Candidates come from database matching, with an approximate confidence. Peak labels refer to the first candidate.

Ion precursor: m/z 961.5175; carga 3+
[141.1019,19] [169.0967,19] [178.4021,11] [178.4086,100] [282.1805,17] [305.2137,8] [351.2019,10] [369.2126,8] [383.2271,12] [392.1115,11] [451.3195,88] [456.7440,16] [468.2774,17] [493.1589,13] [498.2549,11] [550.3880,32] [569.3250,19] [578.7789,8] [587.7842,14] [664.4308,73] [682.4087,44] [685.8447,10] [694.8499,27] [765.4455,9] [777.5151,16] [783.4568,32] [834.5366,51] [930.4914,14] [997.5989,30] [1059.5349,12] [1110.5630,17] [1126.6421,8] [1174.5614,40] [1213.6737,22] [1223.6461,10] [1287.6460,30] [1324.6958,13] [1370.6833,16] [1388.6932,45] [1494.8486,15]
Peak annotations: 141.1019 internal PA-CO, 169.0967 internal PA, 282.1805 internal PAL, 305.2137 intact tag, 369.2126 internal PALS, 383.2271 internal LTPA, 392.1115 internal M[Oxidation]ED, 451.3195 y1, 468.2774 b1, 493.1589 internal TM[Oxidation]ED, 498.2549 internal PALSE, 550.3880 y2, 569.3250 b2, 664.4308 y3, 682.4087 b3, 765.4455 b4-H2O, 777.5151 y4, 783.4568 b4, 834.5366 y5, 930.4914 b5, 997.5989 y6, 1059.5349 b6, 1110.5630 b7-CH4SO, 1126.6421 y7, 1174.5614 b7, 1213.6737 y8, 1223.6461 b8-CH4SO, 1287.6460 b8, 1324.6958 b9-CH4SO, 1370.6833 b9-H2O, 1388.6932 b9, 1494.8486 y11
Candidates:
1) [TMTpro]-YTLTM[Oxidation]EDLTPALSEYGINVK[TMTpro] 0.99
Modifications: a TMTpro tag on the N-terminus, oxidation on M5 and a TMTpro tag on K20 | Monoisotopic mass: 2881.5280 Da | From protein: Transcription initiation factor TFIID subunit 10 (TAF10, Q12962) | Protein's organism: Homo sapiens

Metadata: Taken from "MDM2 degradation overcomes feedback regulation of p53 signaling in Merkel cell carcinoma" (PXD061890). Organism: Homo sapiens. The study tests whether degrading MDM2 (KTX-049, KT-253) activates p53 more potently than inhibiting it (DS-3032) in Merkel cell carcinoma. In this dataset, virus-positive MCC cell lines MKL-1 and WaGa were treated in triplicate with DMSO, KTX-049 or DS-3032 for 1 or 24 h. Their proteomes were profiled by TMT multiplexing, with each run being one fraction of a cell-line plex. Digestion protease: trypsin. How were the spectra acquired? On Orbitrap Fusion Lumos, using HCD.